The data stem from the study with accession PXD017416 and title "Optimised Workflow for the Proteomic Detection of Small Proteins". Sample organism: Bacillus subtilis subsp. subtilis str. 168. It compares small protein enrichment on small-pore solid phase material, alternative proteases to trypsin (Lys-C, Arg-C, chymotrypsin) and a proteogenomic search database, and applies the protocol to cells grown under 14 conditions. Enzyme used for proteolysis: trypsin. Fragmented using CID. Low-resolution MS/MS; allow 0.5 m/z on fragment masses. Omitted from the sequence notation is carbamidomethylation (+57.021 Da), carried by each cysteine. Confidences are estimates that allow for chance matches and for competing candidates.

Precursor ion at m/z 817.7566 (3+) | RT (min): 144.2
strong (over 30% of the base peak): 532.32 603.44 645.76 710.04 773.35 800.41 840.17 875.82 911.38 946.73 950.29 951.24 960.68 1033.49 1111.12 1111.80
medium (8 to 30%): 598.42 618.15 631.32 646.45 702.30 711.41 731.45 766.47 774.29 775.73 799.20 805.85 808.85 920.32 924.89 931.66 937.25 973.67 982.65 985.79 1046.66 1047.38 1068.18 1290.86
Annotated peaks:
y(4)	532.32
y(5)	603.44
y(6)	731.45
y(8)	931.66
y(11)^2	645.76
y(12)^2	710.04
y(13)^2	766.47
y(14)^2	840.17
y(15)^2	875.82
y(16)^2	911.38
y(17)^2	946.73
y(20)^2	1111.12
b(6)	631.32
b(7)	702.30
b(8)	773.35
b(9)	920.32
b(10)	1033.49
b(17)^2	924.89
b(18)^2	960.68
y(9) or y(19)^2	1046.66
b(8) iso1	774.29
Candidates:
* TEEEAAAAFIKPFDLSQAPLFR 0.99
Modifications: none
Molecular formula: C113H171N27O34
Calculated mass: 2450.2482 Da
Cleavages seen: 12 of 21
From protein: Plipastatin synthase subunit C (ppsC, P39847)
Position in protein: 1144-1165
Taxon: Bacillus subtilis
Observed mass: 2450.248 Da
Residues the ladder does not order: T1-E2, E3-A5, P12-D14, L15-S16, P19-R22